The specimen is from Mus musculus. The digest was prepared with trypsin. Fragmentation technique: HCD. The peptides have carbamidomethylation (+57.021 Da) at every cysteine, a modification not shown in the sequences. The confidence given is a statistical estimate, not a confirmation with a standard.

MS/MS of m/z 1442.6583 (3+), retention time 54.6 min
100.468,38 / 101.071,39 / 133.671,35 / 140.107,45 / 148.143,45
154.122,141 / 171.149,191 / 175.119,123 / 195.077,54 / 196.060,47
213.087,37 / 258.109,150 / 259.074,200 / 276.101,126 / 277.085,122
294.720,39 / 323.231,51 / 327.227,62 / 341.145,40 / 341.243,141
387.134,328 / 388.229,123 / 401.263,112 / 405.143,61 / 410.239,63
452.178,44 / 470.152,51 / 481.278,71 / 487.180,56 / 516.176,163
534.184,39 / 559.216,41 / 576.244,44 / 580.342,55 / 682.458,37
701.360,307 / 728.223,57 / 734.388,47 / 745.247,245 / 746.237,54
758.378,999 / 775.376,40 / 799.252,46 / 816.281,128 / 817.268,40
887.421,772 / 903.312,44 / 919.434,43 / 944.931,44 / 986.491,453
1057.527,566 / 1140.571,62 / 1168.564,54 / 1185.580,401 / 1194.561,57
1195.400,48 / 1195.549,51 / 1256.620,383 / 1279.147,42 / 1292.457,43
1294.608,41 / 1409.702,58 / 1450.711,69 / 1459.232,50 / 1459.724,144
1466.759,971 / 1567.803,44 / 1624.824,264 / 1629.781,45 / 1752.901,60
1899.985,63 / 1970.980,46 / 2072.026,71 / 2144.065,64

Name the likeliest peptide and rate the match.
EM[Oxidation]QENDASM[Oxidation]QNVVFDYLHATAFQGTPLAQAVEGPSENVR
Confidence: 99%
Alternative assignments: n/a

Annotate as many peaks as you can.
175.119 y1, 388.229 y3, 701.360 y6, 758.378 y7, 887.421 y8, 986.491 y9, 1057.527 y10, 1185.580 y11, 1256.620 y12, 1466.759 y14, 1567.803 y15, 1624.824 y16, 1752.901 y17, 1970.980 y19, 2072.026 y20, 1140.571 y22++, 1409.702 y26++, 1459.232 y27++, 277.085 b2, 405.143 b3, 534.184 b4, 1168.564 y11-NH3, 1450.711 y27-NH3++, 213.087 b2-CH4SO, 259.074 b2-H2O, 341.145 b3-CH4SO, 387.134 b3-H2O, 516.176 b4-H2O, 745.247 b6-H2O, 746.237 b6-NH3, 816.281 b7-H2O, 817.268 b7-NH3, 903.312 b8-H2O, 1292.457 b11-H2O, 258.109 int QE, 276.101 int M[Oxidation]Q, 410.239 int PLAQ, 481.278 int PLAQA, 487.180 int QEND, 580.342 int PLAQAV, 101.071 imm. Q, 1459.724 y27++ isotope

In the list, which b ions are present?
b2, b3 and b4.